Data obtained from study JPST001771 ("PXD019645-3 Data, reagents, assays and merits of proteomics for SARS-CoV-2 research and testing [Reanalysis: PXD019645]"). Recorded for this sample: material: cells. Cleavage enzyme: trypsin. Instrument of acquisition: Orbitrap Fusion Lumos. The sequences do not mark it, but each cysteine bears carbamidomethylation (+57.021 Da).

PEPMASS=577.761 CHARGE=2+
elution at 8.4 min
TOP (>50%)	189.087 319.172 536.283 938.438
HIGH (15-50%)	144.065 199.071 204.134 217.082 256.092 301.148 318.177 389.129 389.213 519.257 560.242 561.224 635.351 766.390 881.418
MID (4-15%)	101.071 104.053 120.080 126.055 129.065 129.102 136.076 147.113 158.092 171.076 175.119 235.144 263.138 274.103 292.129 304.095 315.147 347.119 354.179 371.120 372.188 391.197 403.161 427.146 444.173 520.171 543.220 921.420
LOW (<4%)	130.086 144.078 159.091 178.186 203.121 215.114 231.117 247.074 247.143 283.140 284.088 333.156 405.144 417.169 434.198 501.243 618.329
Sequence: DTGDMVFANGK [0.99]
Mods: none
Molecular formula: C48H75N13O18S
Intensity explained: 66%
Bonds covered: 9 of 10
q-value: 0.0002
Observed mass: 1153.507 Da
Peaks accounted for: M immonium at 104.053 | F immonium at 120.080 | y1-H2O at 129.102 | y1-NH3 at 130.086 | y1 at 147.113 | a2 at 189.087 | b2-H2O at 199.071 | int(MV-CO) at 203.121 | y2 at 204.134 | b2 at 217.082 | int(MV) at 231.117 | int(DM) at 247.074 | int(VF) at 247.143 | b3-H2O at 256.092 | b3 at 274.103 | y3-NH3 at 301.148 | int(GDM) at 304.095 | y3 at 318.177 | int(FAN) at 333.156 | b4-H2O at 371.120 | y4-NH3 at 372.188 | b4 at 389.129 | y4 at 389.213 | int(GDMV) at 403.161 | int(TGDM) at 405.144 | y5-NH3 at 519.257 | b5 at 520.171 | y5 at 536.283 | y6-NH3 at 618.329 | y6 at 635.351 | y7 at 766.390 | y8 at 881.418 | y9-NH3 at 921.420 | y9 at 938.438